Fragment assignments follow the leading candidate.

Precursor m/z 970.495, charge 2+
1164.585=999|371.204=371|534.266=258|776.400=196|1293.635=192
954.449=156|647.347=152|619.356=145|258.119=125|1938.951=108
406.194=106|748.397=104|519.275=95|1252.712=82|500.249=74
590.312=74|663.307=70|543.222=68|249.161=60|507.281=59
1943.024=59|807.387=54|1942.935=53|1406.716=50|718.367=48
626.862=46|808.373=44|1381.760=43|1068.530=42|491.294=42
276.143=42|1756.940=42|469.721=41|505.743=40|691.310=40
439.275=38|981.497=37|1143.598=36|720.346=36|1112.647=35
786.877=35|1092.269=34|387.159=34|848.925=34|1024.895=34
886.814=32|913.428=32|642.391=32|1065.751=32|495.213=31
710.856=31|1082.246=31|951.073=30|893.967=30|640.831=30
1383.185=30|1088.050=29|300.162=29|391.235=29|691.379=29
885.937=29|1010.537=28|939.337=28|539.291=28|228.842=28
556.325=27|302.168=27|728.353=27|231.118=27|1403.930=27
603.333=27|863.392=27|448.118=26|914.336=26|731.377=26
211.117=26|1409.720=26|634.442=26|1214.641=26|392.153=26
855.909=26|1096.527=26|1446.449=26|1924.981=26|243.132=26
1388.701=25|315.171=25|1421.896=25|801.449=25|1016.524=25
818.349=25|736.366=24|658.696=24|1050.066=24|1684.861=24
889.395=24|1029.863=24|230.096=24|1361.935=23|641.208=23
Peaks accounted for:
ion	m/z
int LE	243.132
b2	258.119
b3	371.204
int YLE	406.194
b4	534.266
a5	619.356
b5	647.347
y6	720.346
a6	748.397
b6	776.400
y7	807.387
y8	954.449
y10	1164.585
y11	1293.635
y12-H2O	1388.701
y12	1406.716
Candidate sequences:
- AWLYLEPIFSSEDITR 99%
Formula: C91H134N20O27
Calculated monoisotopic mass: 1938.9727 Da
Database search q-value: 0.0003
Protein's organism: Mus musculus
Neutral mass: 1938.975 Da

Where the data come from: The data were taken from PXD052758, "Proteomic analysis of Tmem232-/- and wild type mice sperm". Taxon: Mus musculus. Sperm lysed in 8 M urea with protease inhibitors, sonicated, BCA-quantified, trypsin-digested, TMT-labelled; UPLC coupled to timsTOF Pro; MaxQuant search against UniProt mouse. Conditions of this sample: material: sperm from caudal epididymis; time: 8 weeks old; multiplexed genotypes: Tmem232 knockout and wild type. Proteolysis: trypsin. Instrument: timsTOF Pro. Fragment m/z values are singly charged equivalents where a charge could be assigned, and as recorded otherwise.